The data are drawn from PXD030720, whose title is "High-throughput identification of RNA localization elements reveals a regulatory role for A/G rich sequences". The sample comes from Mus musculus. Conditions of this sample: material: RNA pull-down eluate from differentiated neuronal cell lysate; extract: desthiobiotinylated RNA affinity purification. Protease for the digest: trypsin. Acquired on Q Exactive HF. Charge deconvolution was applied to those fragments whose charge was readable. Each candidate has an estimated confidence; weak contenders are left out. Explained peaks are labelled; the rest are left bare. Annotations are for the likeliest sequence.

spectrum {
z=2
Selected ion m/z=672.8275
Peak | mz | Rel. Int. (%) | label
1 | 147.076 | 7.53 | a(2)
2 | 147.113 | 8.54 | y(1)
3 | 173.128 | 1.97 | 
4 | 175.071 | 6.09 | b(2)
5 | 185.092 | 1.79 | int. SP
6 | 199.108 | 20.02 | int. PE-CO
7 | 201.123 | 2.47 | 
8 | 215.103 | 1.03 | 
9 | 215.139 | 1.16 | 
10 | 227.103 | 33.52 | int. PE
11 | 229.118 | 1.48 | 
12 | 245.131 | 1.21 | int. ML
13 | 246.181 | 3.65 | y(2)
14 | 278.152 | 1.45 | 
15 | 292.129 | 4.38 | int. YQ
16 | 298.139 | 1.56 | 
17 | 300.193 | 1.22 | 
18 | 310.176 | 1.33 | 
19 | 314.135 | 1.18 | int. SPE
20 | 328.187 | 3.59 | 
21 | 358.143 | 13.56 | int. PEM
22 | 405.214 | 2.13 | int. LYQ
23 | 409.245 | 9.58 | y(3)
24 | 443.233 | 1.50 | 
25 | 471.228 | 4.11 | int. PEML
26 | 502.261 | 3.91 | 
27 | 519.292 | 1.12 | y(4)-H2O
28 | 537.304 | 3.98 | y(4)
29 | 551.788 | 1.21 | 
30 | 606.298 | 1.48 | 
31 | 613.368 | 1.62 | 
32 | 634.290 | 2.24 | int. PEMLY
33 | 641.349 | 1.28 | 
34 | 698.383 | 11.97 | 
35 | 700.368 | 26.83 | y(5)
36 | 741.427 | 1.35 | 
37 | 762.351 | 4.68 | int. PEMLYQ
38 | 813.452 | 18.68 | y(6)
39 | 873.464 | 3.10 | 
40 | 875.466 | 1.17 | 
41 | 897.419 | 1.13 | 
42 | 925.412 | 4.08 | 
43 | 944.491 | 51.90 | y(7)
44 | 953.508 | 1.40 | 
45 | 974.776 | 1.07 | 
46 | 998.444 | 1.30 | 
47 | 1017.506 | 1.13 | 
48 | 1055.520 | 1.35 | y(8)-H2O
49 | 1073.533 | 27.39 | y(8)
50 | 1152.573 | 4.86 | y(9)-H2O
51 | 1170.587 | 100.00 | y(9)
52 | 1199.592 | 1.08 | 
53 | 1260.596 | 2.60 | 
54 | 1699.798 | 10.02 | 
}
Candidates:
1. SSPEMLYQYVK [0.99]
Mods: none; Elemental formula: C61H93N13O19S; Monoisotopic mass: 1343.6431 Da; Bond coverage: 9 of 10; Source protein: RNA polymerase II-associated protein 3 (Rpap3, Q9D706); Protein positions: 556-566; Residues whose order the peaks leave open: none